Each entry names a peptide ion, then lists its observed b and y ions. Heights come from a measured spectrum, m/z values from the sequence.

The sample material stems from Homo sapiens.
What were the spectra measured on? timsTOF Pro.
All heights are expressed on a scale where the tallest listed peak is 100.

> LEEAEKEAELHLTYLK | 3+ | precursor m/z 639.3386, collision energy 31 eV
m/z: 1087.615 | I: 36.8 "y9"
m/z: 1016.578 | I: 16.9 "y8"
m/z: 901.962 | I: 52.9 "y15²⁺"
m/z: 900.431 | I: 24.3 "b8"
m/z: 837.441 | I: 36.0 "y14²⁺"
m/z: 829.394 | I: 31.6 "b7"
m/z: 828.909 | I: 30.9 "b14²⁺"
m/z: 774.451 | I: 39.0 "y6"
m/z: 772.920 | I: 47.1 "y13²⁺"
m/z: 737.401 | I: 58.1 "y12²⁺"
m/z: 696.854 | I: 61.8 "b12²⁺"
m/z: 640.312 | I: 80.9 "b11²⁺"
m/z: 544.311 | I: 62.5 "y9²⁺"
m/z: 524.308 | I: 41.2 "y4"
m/z: 515.240 | I: 34.6 "b9²⁺"
m/z: 423.260 | I: 65.4 "y3"
m/z: 243.134 | I: 100.0 "b2"

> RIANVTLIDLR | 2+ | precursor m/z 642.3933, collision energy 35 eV
m/z: 1127.678 | I: 3.2 "y10"
m/z: 1109.668 | I: 8.4 "b10"
m/z: 1014.594 | I: 16.4 "y9"
m/z: 996.584 | I: 32.5 "b9"
m/z: 943.557 | I: 13.5 "y8"
m/z: 881.557 | I: 11.9 "b8"
m/z: 829.514 | I: 10.6 "y7"
m/z: 768.473 | I: 16.4 "b7"
m/z: 730.446 | I: 13.8 "y6"
m/z: 655.389 | I: 11.3 "b6"
m/z: 629.398 | I: 19.0 "y5"
m/z: 554.341 | I: 8.0 "b5"
m/z: 516.314 | I: 14.1 "y4"
m/z: 455.272 | I: 10.0 "b4"
m/z: 403.230 | I: 19.0 "y3"
m/z: 341.230 | I: 11.6 "b3"
m/z: 288.203 | I: 100.0 "y2"

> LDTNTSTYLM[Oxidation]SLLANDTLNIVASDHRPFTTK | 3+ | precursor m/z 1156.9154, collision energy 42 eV
m/z: 1678.327 | I: 19.0 "y30²⁺"
m/z: 1462.745 | I: 20.7 "y26²⁺"
m/z: 1419.229 | I: 41.4 "y25²⁺"
m/z: 1368.705 | I: 19.8 "y24²⁺"
m/z: 1360.658 | I: 56.9 "b25²⁺"
m/z: 1287.173 | I: 37.9 "y23²⁺"
m/z: 1243.551 | I: 9.5 "b11"
m/z: 1230.631 | I: 87.9 "y22²⁺"
m/z: 1159.585 | I: 20.7 "y10"
m/z: 1157.114 | I: 8.6 "y21²⁺"
m/z: 1156.519 | I: 100.0 "b10"
m/z: 1113.598 | I: 49.1 "y20²⁺"
m/z: 1057.055 | I: 50.0 "y19²⁺"
m/z: 1009.484 | I: 19.8 "b9"
m/z: 1001.516 | I: 69.8 "y8"
m/z: 1000.513 | I: 63.8 "y18²⁺"
m/z: 964.995 | I: 69.8 "y17²⁺"
m/z: 907.973 | I: 76.7 "y16²⁺"
m/z: 896.400 | I: 38.8 "b8"
m/z: 886.489 | I: 40.5 "y7"
m/z: 850.460 | I: 19.8 "y15²⁺"
m/z: 799.936 | I: 31.9 "y14²⁺"
m/z: 733.336 | I: 9.5 "b7"
m/z: 686.373 | I: 43.1 "y12²⁺"
m/z: 632.289 | I: 68.9 "b6"
m/z: 629.831 | I: 37.9 "y11²⁺"
m/z: 580.296 | I: 42.2 "y10²⁺"
m/z: 545.257 | I: 36.2 "b5"
m/z: 544.778 | I: 68.9 "y9²⁺"
m/z: 443.748 | I: 75.9 "y7²⁺"

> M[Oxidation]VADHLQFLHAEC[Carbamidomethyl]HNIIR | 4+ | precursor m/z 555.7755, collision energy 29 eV
m/z: 1149.558 | I: 16.7 "y9"
m/z: 1071.529 | I: 14.6 "b9"
m/z: 1012.499 | I: 26.4 "y8"
m/z: 941.462 | I: 21.0 "y7"
m/z: 894.460 | I: 13.7 "y14²⁺"
m/z: 825.930 | I: 28.9 "y13²⁺"
m/z: 812.420 | I: 23.4 "y6"
m/z: 784.853 | I: 10.0 "b13²⁺"
m/z: 769.388 | I: 12.8 "y12²⁺"
m/z: 705.359 | I: 35.3 "y11²⁺"
m/z: 683.318 | I: 28.0 "b6"
m/z: 652.389 | I: 17.3 "y5"
m/z: 631.825 | I: 3.3 "y10²⁺"
m/z: 575.283 | I: 100.0 "y9²⁺"
m/z: 570.234 | I: 7.9 "b5"
m/z: 536.268 | I: 13.4 "b9²⁺"
m/z: 515.330 | I: 66.3 "y4"
m/z: 506.753 | I: 46.8 "y8²⁺"
m/z: 479.726 | I: 22.5 "b8²⁺"
m/z: 433.175 | I: 11.9 "b4"
m/z: 406.713 | I: 21.0 "y6²⁺"
m/z: 406.192 | I: 27.3 "b7²⁺"
m/z: 401.287 | I: 48.3 "y3"
m/z: 326.698 | I: 62.3 "y5²⁺"
m/z: 318.148 | I: 24.0 "b3"
m/z: 288.203 | I: 21.3 "y2"